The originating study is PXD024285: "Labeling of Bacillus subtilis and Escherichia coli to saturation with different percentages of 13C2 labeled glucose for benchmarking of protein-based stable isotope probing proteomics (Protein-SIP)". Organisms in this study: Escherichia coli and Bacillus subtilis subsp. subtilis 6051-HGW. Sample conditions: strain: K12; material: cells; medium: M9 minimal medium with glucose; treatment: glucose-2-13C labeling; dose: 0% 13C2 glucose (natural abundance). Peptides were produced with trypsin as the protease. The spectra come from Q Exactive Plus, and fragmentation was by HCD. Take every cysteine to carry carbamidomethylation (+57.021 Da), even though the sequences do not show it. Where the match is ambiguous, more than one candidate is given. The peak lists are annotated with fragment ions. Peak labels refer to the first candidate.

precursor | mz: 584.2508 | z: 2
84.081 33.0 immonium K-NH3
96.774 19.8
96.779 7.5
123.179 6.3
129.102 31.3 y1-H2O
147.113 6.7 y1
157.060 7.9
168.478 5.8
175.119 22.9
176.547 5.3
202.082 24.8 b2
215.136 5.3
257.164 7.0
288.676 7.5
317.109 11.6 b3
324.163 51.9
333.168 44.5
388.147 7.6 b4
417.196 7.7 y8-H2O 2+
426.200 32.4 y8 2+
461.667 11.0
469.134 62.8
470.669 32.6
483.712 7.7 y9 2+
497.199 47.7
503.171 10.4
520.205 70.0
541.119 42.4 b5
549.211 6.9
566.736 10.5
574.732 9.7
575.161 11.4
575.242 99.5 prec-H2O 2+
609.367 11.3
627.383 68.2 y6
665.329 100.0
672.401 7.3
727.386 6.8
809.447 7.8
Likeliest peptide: SNDADPGLNVK, carrying a calcium ion in place of two protons (+37.947 Da) at an undetermined site [90%]
From protein: Phosphoribosylformylglycinamidine synthase (purL, Q8XA46) | Residues: 1010-1020 | Species: Escherichia coli | Observed mass: 1166.487 Da